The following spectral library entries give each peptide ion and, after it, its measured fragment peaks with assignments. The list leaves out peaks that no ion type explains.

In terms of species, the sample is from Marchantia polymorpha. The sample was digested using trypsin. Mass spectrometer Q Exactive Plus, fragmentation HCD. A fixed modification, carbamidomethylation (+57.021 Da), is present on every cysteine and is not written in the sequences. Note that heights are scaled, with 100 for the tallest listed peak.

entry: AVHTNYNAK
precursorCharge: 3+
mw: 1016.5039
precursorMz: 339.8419
mz: [110.0715, 129.1022, 130.0862, 136.0756, 143.1177, 147.1125, 201.1230, 218.1494, 237.1345, 239.1144, 308.1711, 315.1654, 332.1928, 391.2079, 409.2191, 415.2020, 415.6944, 424.2054, 495.2564, 505.2510, 506.2398, 523.2616, 710.3454]
intensity: [100.0, 78.1, 28.1, 95.4, 22.0, 40.2, 9.5, 27.3, 21.3, 8.0, 11.3, 13.7, 20.2, 6.8, 8.3, 17.2, 11.6, 17.3, 9.0, 9.0, 7.6, 10.1, 13.6]
ion: ["imm. H", "y1-H2O", "y1-NH3", "imm. Y", "a2", "y1", "y2-NH3", "y2", "internal VH", "internal HT", "b3", "y3-NH3", "y3", "b4-H2O", "b4", "y7-H2O 2+", "y7-NH3 2+", "y7 2+", "y4", "b5-H2O", "b5-NH3", "b5", "y6"]
Confidence: high, 99%

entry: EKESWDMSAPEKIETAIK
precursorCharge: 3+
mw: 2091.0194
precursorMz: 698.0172
mz: [102.0549, 104.0533, 129.1021, 130.0861, 145.0965, 147.1126, 157.1331, 159.0914, 173.0919, 185.1281, 199.1074, 227.1021, 240.1336, 258.1451, 260.1965, 355.1965, 369.1762, 387.1866, 389.1445, 432.2821, 456.2074, 514.8015, 550.3196, 561.3215, 593.8365, 654.9971, 655.3350, 659.3546, 674.4067, 692.0101, 716.8712, 757.3171, 802.5012, 809.9050, 810.4113, 853.4250, 908.9335, 909.4348, 917.9465, 1028.5989, 1046.4210, 1099.6248, 1186.6655, 1317.7035]
intensity: [9.7, 8.6, 100.0, 19.7, 4.6, 37.9, 13.1, 14.1, 5.4, 5.6, 5.7, 10.0, 49.2, 6.5, 9.4, 6.4, 12.1, 11.7, 5.7, 7.0, 5.8, 41.3, 5.4, 6.8, 5.1, 6.8, 13.0, 10.3, 10.7, 40.0, 14.4, 7.4, 10.1, 7.8, 13.7, 32.2, 5.2, 7.1, 28.4, 31.7, 5.8, 6.3, 9.5, 4.8]
ion: ["a1", "imm. M", "y1-H2O", "y1-NH3", "internal TA-CO", "y1", "internal AI-CO", "imm. W", "internal TA", "internal AI", "internal PE-CO", "internal PE", "b2-H2O", "b2", "y2", "internal PEK", "b3-H2O", "b3", "internal SWD", "y4", "b4-H2O", "y9 2+", "y10 2+", "y5", "y11 2+", "y17 3+", "y17 3+ isotope", "y12 2+", "y6", "precursor-H2O 3+", "y13 2+", "b6-H2O", "y7", "y14 2+", "y14 2+ isotope", "y15 2+", "y16-H2O 2+", "y16-NH3 2+", "y16 2+", "y9", "b9-H2O", "y10", "y11", "y12"]
Confidence: high, 99%

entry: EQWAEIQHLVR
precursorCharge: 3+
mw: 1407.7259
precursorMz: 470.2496
mz: [101.0712, 102.0551, 110.0712, 159.0911, 173.0916, 175.1184, 201.0862, 230.1286, 240.0969, 242.1485, 258.1048, 258.1234, 262.6678, 274.1861, 318.1852, 383.2390, 387.1638, 387.2701, 426.1755, 438.7547, 447.7602, 483.2786, 524.3287, 567.8042, 576.3174, 631.8352, 635.3655, 652.3873, 765.4714, 894.5111, 965.5458]
intensity: [7.4, 22.0, 9.1, 100.0, 8.9, 31.1, 19.5, 11.6, 31.6, 5.1, 6.4, 9.3, 12.8, 17.3, 11.9, 21.6, 11.0, 19.8, 8.2, 31.1, 19.8, 53.3, 47.1, 38.8, 21.4, 5.8, 5.6, 41.3, 23.8, 24.8, 14.9]
ion: ["imm. Q", "a1", "imm. H", "imm. W", "internal AE-CO", "y1", "internal AE", "internal WA-CO", "b2-H2O", "internal IQ", "b2", "internal WA", "y4 2+", "y2", "y5-NH3 2+", "y6 2+", "internal WAE", "y3", "b3-H2O", "y7-H2O 2+", "y7 2+", "y8 2+", "y4", "y9-NH3 2+", "y9 2+", "y10-NH3 2+", "y5-NH3", "y5", "y6", "y7", "y8"]
Confidence: high, 99%

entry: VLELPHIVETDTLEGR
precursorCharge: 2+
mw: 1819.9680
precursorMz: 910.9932
mz: [175.1185, 185.1643, 213.1591, 232.1396, 342.2014, 455.2835, 575.3141, 635.3236, 683.8497, 689.3984, 740.3952, 791.3873, 802.4816, 920.4286, 1019.4980, 1132.5834, 1269.6415, 1366.6931]
intensity: [13.5, 21.1, 40.5, 15.6, 72.1, 8.1, 20.5, 20.4, 100.0, 15.6, 15.8, 12.0, 14.2, 19.5, 56.0, 30.9, 12.3, 73.5]
ion: ["y1", "a2", "b2", "y2", "b3", "b4", "y5", "y11 2+", "y12 2+", "b6", "y13 2+", "y7", "b7", "y8", "y9", "y10", "y11", "y12"]
Confidence: high, 99%

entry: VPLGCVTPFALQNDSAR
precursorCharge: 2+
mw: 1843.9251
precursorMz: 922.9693
mz: [120.0808, 169.1336, 175.1186, 183.1488, 197.1281, 211.1442, 218.0594, 268.1648, 310.2112, 333.1873, 367.2339, 418.1751, 428.1949, 499.2714, 527.2638, 559.7850, 562.2581, 598.3389, 610.2998, 626.3335, 628.3114, 690.3180, 709.3698, 727.3812, 768.3608, 803.3984, 864.4297, 873.4351, 913.9656, 914.4484, 1021.5055, 1042.5276, 1118.5565, 1219.6031, 1318.6742, 1397.7089, 1478.6948, 1535.7189, 1648.8114]
intensity: [7.8, 14.8, 11.9, 7.3, 25.3, 8.6, 3.0, 8.7, 8.2, 12.0, 8.3, 3.1, 9.6, 7.8, 21.0, 4.1, 4.8, 10.1, 12.9, 16.8, 13.9, 9.1, 11.9, 13.6, 3.4, 10.2, 4.1, 46.5, 7.6, 5.2, 6.0, 4.7, 100.0, 55.1, 22.5, 3.3, 10.0, 25.6, 15.4]
ion: ["imm. F", "a2", "y1", "internal PL-CO", "b2", "internal PL", "internal GC", "internal PLG", "b3", "y3", "b4", "internal GCVT", "internal PLGC", "a5", "b5", "y10 2+", "y5", "a6", "y11 2+", "b6", "internal PLGCVT", "y6", "b7-H2O", "b7", "y14 2+", "y7", "y16-H2O 2+", "y16 2+", "precursor-H2O 2+", "precursor-NH3 2+", "y9", "b10", "y10", "y11", "y12", "b13", "y13", "y14", "y15"]
Confidence: high, 99%